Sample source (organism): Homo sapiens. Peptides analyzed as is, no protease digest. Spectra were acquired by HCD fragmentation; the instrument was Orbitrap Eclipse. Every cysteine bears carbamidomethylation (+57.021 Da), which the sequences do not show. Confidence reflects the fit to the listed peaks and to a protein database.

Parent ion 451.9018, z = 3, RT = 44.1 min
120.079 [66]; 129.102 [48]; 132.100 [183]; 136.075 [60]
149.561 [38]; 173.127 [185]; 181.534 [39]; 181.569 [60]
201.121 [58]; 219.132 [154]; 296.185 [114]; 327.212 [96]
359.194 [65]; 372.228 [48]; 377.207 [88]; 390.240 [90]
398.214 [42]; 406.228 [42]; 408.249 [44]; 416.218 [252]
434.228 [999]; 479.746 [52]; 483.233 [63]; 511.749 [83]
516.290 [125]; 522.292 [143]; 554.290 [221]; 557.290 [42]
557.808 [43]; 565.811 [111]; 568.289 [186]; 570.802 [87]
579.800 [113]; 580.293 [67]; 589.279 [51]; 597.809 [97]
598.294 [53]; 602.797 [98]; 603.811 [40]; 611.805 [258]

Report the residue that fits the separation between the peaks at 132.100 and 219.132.
The interval measures 87.032 and matches serine (S), residue mass 87.032.

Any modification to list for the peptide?
Affirmative: oxidation on M4.

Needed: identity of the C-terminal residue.
Leucine or isoleucine, symbol L/I.

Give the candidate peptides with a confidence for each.
RLGM[Oxidation]DGYRGISL (firm, 99%)

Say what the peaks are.
- b11++, 611.805
- b10++, 568.289
- y1, 132.100
- y2, 219.132
- b11-H2O++, 602.797
- b3, 327.212
- b9++, 511.749
- b8++, 483.233
- Y immonium, 136.075
- y2-H2O, 201.121
- b5, 589.279

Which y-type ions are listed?
y1 and y2.

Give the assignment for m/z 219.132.
Identity of m/z 219.132: y2 - the last 2 residues (SL), charge 1+.

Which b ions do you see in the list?
b3, b5, b8, b9, b10 and b11.

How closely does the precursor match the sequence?
Calculated m/z 451.9030 implies an error of -2.6 ppm.